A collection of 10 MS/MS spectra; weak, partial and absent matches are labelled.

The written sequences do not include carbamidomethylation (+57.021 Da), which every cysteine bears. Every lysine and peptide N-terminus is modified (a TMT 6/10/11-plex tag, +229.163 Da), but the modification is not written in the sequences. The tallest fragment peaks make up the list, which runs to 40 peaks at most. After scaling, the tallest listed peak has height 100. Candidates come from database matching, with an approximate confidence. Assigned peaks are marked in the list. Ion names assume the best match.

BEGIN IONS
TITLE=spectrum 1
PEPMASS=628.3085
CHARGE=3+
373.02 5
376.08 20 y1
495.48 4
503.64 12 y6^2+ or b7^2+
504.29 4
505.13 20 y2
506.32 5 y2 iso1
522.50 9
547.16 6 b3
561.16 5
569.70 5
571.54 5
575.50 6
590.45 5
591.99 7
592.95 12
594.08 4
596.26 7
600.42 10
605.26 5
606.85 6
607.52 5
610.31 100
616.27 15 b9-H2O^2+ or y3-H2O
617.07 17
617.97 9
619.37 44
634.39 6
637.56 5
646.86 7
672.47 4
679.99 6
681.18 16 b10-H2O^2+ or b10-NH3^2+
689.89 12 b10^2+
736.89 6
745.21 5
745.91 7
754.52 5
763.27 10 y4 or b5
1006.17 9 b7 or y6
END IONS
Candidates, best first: {"AVM[+15.9949]DTNENEEEK": 0.99}

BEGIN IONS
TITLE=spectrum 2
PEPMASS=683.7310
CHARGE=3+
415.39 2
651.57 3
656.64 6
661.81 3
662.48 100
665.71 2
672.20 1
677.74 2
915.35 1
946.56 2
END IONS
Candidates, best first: unassigned

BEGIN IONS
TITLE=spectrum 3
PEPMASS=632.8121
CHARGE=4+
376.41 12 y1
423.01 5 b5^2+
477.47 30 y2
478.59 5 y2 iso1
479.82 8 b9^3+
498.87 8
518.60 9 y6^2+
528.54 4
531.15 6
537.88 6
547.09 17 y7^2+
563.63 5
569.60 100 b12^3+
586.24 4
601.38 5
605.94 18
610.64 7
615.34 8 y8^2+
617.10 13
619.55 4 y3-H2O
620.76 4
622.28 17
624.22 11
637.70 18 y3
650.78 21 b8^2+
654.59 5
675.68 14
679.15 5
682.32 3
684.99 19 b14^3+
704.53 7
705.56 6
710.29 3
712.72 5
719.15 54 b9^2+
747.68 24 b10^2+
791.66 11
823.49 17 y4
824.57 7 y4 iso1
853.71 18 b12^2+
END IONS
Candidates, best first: {"VTREEYYEHGPDWCTK": 0.99}

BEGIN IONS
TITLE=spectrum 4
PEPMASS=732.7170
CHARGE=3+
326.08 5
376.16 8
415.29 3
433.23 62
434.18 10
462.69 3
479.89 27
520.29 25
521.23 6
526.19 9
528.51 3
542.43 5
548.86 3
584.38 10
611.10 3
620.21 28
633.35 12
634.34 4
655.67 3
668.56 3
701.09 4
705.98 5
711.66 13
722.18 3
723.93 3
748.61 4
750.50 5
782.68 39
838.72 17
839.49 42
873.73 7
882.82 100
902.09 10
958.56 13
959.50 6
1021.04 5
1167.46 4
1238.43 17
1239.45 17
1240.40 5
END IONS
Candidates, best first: no confident match

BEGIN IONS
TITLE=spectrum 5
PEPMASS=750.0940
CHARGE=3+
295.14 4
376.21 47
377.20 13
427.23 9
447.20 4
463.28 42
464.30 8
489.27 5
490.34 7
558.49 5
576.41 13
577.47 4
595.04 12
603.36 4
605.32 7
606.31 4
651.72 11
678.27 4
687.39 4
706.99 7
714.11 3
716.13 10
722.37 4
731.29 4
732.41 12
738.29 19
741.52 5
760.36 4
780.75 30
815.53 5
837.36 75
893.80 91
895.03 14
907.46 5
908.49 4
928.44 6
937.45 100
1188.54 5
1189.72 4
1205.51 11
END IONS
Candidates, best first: unassigned

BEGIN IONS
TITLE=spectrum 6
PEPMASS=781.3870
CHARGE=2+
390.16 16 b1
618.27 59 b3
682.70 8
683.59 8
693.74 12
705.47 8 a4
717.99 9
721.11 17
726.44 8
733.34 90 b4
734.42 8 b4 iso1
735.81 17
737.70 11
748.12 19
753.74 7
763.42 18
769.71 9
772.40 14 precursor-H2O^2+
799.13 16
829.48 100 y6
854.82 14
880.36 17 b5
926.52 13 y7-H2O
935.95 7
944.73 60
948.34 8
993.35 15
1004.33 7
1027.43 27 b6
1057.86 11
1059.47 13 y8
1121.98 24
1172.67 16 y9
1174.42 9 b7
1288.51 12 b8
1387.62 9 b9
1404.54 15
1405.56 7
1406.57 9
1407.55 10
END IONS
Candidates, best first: {"CIDDFFFNVR": 0.99}

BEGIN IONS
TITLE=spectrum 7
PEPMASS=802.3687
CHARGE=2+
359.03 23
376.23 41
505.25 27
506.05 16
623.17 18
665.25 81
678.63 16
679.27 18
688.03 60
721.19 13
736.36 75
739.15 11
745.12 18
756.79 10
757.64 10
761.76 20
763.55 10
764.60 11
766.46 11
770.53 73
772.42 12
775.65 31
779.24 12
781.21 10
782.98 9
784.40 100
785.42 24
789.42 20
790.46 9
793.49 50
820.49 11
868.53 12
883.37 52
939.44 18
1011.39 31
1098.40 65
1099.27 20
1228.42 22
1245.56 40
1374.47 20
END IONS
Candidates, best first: unidentified

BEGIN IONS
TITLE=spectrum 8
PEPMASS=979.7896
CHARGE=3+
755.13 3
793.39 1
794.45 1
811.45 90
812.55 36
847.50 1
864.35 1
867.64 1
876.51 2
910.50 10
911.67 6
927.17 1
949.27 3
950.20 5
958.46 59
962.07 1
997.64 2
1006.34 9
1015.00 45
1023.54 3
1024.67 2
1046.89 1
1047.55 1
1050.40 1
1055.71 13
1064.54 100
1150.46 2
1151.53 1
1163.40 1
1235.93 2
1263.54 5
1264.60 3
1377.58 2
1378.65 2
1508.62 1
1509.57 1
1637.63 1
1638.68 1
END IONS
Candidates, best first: unidentified

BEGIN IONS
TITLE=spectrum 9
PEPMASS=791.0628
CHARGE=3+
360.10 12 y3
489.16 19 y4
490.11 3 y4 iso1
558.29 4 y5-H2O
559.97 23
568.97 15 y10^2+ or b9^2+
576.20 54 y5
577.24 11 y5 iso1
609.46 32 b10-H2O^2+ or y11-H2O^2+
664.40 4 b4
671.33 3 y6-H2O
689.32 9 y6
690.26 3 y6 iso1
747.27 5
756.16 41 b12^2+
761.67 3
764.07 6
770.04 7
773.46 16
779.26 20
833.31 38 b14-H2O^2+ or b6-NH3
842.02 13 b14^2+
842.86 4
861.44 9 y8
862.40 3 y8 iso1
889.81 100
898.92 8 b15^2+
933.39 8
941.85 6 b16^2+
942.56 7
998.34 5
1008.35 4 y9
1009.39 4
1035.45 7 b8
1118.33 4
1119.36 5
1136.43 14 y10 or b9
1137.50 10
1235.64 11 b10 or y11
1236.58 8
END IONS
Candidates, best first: {"YGLTGEGQTVQM[+15.9949]ATLSEGQR": 0.99}

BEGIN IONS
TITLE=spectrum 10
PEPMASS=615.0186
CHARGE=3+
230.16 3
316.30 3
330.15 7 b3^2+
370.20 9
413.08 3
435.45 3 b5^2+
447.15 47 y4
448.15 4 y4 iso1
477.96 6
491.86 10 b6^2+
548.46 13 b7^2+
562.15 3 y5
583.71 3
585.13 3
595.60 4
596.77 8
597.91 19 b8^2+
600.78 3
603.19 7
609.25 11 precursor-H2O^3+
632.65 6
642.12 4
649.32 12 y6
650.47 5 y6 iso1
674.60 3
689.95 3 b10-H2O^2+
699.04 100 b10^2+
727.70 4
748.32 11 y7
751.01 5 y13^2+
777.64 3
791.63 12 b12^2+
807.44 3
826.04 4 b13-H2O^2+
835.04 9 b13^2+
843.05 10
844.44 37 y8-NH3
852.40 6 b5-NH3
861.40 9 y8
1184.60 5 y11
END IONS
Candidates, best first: {"ICRPLIIVSDGQSR": 0.99}

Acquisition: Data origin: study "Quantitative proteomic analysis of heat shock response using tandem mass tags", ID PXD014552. The sample originates from Saccharomyces cerevisiae. The fragment scans are low resolution (about ±0.5 m/z).